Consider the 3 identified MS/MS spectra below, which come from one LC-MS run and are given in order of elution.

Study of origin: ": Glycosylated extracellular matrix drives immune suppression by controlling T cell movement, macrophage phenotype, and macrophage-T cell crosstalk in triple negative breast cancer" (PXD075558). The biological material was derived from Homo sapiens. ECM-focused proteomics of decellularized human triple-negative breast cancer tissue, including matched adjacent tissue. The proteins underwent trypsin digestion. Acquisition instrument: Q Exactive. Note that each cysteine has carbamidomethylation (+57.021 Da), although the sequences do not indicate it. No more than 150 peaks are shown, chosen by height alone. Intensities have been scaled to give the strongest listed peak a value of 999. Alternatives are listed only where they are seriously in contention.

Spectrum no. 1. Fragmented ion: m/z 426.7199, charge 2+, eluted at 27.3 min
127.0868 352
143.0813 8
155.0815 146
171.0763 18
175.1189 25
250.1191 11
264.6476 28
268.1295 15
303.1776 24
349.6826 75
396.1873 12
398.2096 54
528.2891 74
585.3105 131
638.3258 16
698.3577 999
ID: GPP[Oxidation]GPQGAR - 0.90
Fragment ions:
698.36 y7
127.09 a2
155.08 b2
585.31 y6
349.68 y7++
528.29 y5
398.21 y8++
264.65 y5++
175.12 y1
303.18 y3
171.08 int. P[Oxidation]G
268.13 b3
396.19 int. P[Oxidation]GPQ
250.12 b3-H2O
143.08 int. P[Oxidation]G-CO

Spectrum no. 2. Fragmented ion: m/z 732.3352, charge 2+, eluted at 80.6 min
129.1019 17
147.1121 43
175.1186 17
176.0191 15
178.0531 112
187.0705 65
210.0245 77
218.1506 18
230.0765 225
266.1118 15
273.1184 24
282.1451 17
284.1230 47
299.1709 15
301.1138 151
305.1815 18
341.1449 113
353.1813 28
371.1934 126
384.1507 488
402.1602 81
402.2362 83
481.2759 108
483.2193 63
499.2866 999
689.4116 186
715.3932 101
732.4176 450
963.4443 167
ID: [Carbamyl]-GEATVSFDDPPSAK - 0.90
Fragment ions:
499.29 y5
384.15 b4-H2O
230.08 b2
963.44 y9
301.11 b3
481.28 y5-H2O
402.24 y4
402.16 b4
483.22 b5-H2O
147.11 y1
353.18 int. PPSA
273.12 a3
305.18 y3
218.15 y2
282.15 int. PPS
129.10 y1-H2O

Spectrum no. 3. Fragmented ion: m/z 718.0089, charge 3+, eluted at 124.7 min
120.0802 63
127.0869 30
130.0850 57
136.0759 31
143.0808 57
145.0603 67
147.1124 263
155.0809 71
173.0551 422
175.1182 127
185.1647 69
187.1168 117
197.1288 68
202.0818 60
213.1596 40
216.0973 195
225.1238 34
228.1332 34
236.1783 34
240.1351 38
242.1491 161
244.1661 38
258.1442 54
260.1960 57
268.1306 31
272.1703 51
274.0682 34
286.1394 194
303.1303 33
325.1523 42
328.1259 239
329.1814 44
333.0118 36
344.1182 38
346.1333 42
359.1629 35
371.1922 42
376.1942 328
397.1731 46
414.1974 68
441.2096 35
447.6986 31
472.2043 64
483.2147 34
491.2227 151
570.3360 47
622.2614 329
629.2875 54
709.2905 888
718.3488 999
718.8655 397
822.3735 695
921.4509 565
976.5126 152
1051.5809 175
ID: [Carbamyl]-ELQSQISDTSVVLSMDNSR - 0.90
Fragment ions:
709.29 y6
822.37 y7
921.45 y8
173.06 b1
622.26 y5
376.19 y3
216.10 int. QS
286.14 b2
242.15 int. LQ
491.22 y4
175.12 y1
185.16 int. VL-CO
414.20 b3
145.06 a1
202.08 int. NS
258.14 a2
629.29 b5
397.17 b3-NH3
329.18 int. LQS
213.16 int. VL
359.16 y3-NH3
483.21 b4-H2O
268.13 b2-H2O